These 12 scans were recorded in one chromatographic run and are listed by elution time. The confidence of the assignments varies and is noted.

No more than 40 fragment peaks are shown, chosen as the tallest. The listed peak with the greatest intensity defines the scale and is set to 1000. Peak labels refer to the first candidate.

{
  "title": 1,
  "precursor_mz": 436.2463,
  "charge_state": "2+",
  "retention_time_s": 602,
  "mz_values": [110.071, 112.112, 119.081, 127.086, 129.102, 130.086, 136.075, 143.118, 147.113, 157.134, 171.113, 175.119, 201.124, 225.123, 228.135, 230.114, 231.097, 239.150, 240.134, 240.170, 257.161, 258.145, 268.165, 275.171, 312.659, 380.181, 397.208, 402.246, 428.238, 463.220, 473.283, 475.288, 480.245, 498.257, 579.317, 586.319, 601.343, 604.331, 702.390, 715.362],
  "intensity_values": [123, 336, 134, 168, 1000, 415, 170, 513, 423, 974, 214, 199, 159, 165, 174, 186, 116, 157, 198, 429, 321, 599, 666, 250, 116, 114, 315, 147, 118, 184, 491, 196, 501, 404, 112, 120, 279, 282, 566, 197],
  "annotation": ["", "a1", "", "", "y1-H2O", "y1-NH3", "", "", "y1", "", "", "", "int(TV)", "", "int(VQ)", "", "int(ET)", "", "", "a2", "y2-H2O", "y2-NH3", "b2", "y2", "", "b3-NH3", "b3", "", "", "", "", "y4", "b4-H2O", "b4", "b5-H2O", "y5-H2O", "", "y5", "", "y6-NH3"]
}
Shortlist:
1) [Delta:H(2)C(2)]-LQETVQK | strong
Modifications: an acetaldehyde adduct on the N-terminus
Measured neutral mass: 870.478 Da

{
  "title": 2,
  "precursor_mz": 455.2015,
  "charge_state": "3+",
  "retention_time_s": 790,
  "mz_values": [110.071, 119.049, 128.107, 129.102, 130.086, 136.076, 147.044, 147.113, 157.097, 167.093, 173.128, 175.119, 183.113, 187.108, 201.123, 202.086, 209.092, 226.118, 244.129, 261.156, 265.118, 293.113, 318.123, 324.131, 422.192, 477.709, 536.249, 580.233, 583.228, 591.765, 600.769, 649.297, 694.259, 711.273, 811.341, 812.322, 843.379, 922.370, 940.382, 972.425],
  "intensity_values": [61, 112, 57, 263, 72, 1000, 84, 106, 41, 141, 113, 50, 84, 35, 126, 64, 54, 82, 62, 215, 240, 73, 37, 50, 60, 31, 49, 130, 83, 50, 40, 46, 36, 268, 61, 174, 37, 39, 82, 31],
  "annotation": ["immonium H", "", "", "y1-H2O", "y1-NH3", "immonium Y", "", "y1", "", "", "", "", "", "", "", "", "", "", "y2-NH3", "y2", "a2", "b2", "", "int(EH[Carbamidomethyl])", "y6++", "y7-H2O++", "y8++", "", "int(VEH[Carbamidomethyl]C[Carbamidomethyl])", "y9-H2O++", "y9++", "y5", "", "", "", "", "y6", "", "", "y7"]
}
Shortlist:
1) YEVEH[Carbamidomethyl]C[Carbamidomethyl]LDNK | moderate
Measured neutral mass: 1362.583 Da

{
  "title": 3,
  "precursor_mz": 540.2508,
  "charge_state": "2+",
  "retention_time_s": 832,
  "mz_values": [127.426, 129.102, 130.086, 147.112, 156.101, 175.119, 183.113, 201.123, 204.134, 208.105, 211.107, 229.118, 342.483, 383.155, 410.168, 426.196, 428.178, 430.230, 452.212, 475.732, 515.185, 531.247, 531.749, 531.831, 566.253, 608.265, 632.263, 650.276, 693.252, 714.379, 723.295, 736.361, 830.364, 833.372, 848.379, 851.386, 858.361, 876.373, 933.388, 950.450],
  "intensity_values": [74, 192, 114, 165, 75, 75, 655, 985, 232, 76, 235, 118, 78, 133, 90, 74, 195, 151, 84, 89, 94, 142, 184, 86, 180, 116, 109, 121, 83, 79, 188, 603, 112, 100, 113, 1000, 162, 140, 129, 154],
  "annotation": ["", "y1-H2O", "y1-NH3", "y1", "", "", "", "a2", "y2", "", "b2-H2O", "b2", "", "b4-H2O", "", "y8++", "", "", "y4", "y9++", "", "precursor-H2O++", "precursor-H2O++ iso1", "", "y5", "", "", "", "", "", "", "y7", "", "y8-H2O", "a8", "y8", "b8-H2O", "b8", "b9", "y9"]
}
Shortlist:
1) EVDGLNPEGK plus a sodium ion in place of a proton (+21.982 Da), site not determined | strong
Measured neutral mass: 1078.487 Da

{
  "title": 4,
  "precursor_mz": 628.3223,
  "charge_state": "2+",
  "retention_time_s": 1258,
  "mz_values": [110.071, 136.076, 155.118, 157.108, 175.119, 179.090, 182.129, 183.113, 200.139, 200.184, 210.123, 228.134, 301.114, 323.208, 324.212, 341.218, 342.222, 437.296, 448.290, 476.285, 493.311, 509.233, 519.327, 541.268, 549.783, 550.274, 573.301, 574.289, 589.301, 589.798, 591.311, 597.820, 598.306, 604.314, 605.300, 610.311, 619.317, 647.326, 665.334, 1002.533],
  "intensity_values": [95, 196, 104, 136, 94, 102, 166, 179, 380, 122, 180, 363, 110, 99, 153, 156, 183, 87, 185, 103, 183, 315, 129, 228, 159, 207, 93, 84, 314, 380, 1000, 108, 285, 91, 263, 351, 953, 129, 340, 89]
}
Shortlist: no confident match
Measured neutral mass: 1254.630 Da

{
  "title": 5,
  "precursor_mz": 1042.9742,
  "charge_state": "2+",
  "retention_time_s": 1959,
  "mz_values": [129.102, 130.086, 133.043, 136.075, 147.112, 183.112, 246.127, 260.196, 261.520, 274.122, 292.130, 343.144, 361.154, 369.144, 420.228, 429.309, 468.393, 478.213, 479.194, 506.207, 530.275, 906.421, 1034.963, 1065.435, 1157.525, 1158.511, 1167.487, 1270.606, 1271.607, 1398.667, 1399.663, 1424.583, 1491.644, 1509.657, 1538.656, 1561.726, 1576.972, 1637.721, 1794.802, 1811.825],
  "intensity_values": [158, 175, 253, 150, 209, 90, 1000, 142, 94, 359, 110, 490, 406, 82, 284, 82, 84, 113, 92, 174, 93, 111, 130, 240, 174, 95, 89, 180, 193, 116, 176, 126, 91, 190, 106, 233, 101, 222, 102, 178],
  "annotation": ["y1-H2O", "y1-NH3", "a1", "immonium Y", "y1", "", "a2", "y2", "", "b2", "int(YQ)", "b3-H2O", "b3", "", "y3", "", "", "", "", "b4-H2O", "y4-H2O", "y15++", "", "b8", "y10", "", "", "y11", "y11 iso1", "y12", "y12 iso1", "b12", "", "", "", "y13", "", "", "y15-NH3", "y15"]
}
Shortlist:
1) C[Carbamidomethyl]LSYYQLDGSNTIQC[Carbamidomethyl]IK, carrying a sodium ion in place of a proton (+21.982 Da) at an undetermined site | strong
Measured neutral mass: 2083.934 Da

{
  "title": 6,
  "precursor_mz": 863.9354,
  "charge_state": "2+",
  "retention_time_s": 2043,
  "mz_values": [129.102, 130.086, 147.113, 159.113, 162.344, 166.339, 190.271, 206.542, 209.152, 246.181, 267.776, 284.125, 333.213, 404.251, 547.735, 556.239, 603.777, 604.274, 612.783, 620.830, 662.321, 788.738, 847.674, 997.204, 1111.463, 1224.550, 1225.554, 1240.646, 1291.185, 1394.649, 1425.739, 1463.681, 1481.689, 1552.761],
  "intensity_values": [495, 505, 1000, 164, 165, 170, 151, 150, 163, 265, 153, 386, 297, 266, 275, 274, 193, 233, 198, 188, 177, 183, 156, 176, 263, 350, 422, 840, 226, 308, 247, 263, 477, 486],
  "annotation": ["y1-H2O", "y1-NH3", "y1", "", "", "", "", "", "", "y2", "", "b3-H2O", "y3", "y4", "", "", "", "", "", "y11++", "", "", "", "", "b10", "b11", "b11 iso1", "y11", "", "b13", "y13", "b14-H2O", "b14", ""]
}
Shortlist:
1) DSVGQPQEFTLVASVK + a sodium ion in place of a proton (+21.982 Da) (site open) | strong
Measured neutral mass: 1725.856 Da

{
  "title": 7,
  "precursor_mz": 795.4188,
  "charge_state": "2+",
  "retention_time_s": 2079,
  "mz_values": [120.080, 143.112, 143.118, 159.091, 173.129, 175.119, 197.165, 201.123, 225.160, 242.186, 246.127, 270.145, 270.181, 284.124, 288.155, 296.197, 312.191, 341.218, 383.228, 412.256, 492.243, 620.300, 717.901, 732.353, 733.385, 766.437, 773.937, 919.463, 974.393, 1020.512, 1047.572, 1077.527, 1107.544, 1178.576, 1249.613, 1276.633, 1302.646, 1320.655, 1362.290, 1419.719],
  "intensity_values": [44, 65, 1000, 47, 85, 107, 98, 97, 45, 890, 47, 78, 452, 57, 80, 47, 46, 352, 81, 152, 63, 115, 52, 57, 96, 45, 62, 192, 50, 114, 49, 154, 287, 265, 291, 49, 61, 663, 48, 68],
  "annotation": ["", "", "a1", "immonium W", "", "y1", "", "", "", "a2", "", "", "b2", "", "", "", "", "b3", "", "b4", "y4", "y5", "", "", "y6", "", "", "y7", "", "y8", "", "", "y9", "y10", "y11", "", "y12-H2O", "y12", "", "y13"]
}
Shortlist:
1) [Carbamidomethyl]-LVAAASTWLQETSR | moderate
Measured neutral mass: 1588.823 Da

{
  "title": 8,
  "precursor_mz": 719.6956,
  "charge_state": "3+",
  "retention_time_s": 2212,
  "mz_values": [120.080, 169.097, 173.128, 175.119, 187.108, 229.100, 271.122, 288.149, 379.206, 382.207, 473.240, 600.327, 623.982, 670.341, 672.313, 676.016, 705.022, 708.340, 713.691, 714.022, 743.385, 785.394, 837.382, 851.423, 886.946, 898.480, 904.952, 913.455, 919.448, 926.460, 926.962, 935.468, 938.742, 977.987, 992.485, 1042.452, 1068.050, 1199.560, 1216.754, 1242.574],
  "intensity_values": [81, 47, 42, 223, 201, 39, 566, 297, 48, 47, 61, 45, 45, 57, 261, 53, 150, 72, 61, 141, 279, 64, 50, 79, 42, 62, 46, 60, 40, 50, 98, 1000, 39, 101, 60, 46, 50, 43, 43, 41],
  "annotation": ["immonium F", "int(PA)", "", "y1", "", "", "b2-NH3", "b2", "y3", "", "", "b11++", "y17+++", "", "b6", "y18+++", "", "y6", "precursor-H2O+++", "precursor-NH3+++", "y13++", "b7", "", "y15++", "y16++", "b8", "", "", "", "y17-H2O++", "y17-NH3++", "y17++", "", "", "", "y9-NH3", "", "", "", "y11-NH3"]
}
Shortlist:
1) MRPATDILTVTVENSQGFR with a sodium ion in place of a proton (+21.982 Da) (unlocalised) | strong
Measured neutral mass: 2156.065 Da

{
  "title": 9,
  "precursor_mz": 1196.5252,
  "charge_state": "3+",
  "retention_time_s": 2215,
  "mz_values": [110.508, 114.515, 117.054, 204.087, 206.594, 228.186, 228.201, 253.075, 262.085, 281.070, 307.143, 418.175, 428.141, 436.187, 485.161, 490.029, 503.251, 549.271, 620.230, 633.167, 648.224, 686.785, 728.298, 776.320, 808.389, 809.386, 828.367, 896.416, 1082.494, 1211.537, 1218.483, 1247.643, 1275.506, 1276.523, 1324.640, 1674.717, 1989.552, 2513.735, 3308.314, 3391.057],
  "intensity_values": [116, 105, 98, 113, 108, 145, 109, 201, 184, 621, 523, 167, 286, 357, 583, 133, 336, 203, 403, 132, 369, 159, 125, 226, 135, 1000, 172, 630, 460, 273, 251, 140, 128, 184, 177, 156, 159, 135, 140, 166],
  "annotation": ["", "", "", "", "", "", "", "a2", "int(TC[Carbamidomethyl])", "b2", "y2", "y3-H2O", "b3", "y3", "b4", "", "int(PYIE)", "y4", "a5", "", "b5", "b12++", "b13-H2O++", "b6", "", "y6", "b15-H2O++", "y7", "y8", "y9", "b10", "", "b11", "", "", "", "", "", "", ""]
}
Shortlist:
1) C[Pyro-carbamidomethyl]HFGYKPETDGPTTVTC[Carbamidomethyl]QSNLEWSPYIEC[Carbamidomethyl]K | moderate
Measured neutral mass: 3586.554 Da

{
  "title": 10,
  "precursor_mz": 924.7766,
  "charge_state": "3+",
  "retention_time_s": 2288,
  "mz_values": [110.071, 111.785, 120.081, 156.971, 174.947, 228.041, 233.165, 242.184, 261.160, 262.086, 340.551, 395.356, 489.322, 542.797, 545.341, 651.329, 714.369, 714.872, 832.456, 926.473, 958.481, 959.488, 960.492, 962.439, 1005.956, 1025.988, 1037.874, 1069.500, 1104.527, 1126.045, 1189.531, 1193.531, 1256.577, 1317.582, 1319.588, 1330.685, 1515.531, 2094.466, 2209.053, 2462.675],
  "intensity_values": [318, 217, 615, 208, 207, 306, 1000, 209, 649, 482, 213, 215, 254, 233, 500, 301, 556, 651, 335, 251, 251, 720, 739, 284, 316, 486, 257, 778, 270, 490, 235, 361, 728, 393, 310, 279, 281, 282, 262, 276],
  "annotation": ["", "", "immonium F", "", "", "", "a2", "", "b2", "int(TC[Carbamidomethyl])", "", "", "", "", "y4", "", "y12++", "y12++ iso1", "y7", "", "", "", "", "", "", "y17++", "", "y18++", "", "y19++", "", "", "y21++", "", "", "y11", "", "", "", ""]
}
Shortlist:
1) FITC[Carbamidomethyl]ISGEWTQPPQC[Carbamidomethyl]IATDELRK with a sodium ion in place of a proton (+21.982 Da) (unlocalised) | weak
Measured neutral mass: 2771.308 Da

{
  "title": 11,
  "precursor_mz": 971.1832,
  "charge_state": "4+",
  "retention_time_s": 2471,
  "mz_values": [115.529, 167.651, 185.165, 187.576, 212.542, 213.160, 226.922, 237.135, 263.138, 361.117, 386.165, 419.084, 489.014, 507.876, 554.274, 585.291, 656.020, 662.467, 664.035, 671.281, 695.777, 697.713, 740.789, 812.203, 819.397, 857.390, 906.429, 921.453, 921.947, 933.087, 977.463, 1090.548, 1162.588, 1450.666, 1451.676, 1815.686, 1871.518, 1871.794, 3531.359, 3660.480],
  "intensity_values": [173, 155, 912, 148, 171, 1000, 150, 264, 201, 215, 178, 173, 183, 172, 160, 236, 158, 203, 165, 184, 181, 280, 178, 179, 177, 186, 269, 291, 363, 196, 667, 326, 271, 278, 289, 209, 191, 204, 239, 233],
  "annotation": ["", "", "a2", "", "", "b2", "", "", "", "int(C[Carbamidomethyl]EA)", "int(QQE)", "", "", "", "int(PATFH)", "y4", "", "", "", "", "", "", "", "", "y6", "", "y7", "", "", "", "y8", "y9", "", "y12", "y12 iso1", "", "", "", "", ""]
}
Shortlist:
1) VLAPATFHAMC[Carbamidomethyl]QQDSC[Carbamidomethyl]QQEQVC[Carbamidomethyl]EAIASYAHLC[Carbamidomethyl]R with an M+2 precursor | weak
Measured neutral mass: 3880.704 Da (M+2 peak)

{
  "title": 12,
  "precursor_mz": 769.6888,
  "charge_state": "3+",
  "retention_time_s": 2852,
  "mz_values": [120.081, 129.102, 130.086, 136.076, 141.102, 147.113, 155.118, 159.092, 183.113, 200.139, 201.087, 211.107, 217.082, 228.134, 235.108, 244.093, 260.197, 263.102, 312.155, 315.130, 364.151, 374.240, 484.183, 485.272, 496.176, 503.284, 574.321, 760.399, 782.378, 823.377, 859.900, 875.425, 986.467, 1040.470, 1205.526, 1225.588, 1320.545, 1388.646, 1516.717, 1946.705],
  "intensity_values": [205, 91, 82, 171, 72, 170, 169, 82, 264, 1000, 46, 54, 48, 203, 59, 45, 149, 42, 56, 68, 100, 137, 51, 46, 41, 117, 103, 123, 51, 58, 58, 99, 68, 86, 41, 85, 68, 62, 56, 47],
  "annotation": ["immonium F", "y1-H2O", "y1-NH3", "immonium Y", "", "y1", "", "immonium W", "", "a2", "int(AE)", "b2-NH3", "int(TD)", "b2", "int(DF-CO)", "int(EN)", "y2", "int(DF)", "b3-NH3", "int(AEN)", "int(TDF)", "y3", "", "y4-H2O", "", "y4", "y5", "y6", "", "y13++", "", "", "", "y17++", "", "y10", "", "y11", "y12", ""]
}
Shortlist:
1) NLTDFAEQYSIQDWAENLK + a sodium ion in place of a proton (+21.982 Da) (site open) | strong
Measured neutral mass: 2306.045 Da

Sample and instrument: The protease here was trypsin. The mass spectrometer was Q Exactive.